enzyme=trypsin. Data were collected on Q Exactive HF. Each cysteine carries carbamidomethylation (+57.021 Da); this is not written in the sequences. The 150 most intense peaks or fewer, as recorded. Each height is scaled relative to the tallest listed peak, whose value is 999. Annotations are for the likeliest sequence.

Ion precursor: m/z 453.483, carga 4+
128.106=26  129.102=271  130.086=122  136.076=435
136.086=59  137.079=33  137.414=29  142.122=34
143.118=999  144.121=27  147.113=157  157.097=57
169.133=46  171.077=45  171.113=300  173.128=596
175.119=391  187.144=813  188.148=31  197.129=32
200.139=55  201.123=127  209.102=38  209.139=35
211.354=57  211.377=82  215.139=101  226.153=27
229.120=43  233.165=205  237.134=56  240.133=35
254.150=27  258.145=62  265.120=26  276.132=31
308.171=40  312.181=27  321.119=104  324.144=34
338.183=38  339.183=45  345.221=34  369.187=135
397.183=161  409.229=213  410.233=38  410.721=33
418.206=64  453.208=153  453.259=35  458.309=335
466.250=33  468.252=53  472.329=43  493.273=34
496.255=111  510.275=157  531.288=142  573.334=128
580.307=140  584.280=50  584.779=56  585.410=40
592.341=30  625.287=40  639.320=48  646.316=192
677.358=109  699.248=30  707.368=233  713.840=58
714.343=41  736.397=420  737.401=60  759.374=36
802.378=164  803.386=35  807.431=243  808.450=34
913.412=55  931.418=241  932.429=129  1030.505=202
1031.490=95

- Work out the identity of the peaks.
  175.119 [y(1)], 312.181 [y(2)], 409.229 [y(3)], 510.275 [y(4)], 639.320 [y(5)], 802.378 [y(6)], 931.418 [y(7)], 1030.505 [y(8)], 584.280 [y(9)(2+)], 713.840 [y(12)(2+)], 171.113 [b(2)], 573.334 [b(6)], 913.412 [y(7)-H2O], 254.150 [b(3)-H2O], 496.255 [b(10)-H2O(2+)], 143.118 [a(2)], 308.171 [int. AHV], 397.183 [int. STAH], 136.076 [imm Y], 137.079 [imm Y 13C], 144.121 [a(2) 13C], 410.233 [y(3) 13C], 584.779 [y(9)(2+) 13C], 714.343 [y(12)(2+) 13C], 803.386 [y(6) 13C], 932.429 [y(7) 13C]

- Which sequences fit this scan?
  * GITISTAHVEYETPHR: confident

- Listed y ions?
  y1, y2, y3, y4, y5, y6, y7, y8, y9 and y12.

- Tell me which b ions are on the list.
  b2 and b6.

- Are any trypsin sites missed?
  No.

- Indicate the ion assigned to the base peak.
  m/z 143.118 represents a(2), namely the first 2 residues (GI), charge 1+, minus CO.